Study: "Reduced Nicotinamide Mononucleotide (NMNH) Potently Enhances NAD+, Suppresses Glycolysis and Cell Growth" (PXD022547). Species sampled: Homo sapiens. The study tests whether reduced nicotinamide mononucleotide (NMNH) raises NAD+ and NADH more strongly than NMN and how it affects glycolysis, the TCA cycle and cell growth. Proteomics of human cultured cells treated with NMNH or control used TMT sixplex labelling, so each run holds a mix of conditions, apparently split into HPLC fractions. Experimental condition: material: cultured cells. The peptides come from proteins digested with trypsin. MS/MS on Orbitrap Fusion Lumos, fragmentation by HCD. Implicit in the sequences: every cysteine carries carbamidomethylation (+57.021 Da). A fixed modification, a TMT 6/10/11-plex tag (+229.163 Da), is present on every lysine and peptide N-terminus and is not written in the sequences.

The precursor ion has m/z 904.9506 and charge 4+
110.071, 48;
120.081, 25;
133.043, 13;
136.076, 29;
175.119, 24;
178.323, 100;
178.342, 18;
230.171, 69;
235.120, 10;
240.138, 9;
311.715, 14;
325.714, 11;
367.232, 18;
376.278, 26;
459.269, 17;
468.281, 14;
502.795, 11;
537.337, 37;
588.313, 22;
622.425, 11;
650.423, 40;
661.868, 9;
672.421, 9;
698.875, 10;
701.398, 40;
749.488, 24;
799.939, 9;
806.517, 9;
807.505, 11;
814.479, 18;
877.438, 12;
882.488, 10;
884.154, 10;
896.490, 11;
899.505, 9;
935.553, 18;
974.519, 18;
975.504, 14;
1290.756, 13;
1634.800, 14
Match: HLGIVGECNIQFALHPTSM[+15.9949]EYCIIEVNAR
Posterior probability: 90%
Modifications: oxidation on M19
Formula: C155[13C]4H251N42[15N]O47S3
Theoretical neutral mass: 3615.7839 Da
Mass error: -2.9 ppm
Backbone bonds with an ion: 13 of 28
Precursor neutral mass: 3615.773 Da
Assigned peaks: 110.071 is Imm-H | 120.081 is Imm-F | 133.043 is Imm-C(cam) | 136.076 is Imm-Y | 175.119 is y1 | 230.171 is intact tag | 235.120 is int(HP) | 325.714 is b4²⁺ | 367.232 is b1 | 459.269 is y4 | 468.281 is b7²⁺ | 537.337 is b3 | 588.313 is y5 | 622.425 is a4 | 650.423 is b4 | 661.868 is b10²⁺ | 701.398 is y6 | 749.488 is b5 | 806.517 is b6 | 814.479 is y7 | 882.488 is b14-H2O²⁺ | 935.553 is b7 | 974.519 is y8 | 1634.800 is y14-CH4SO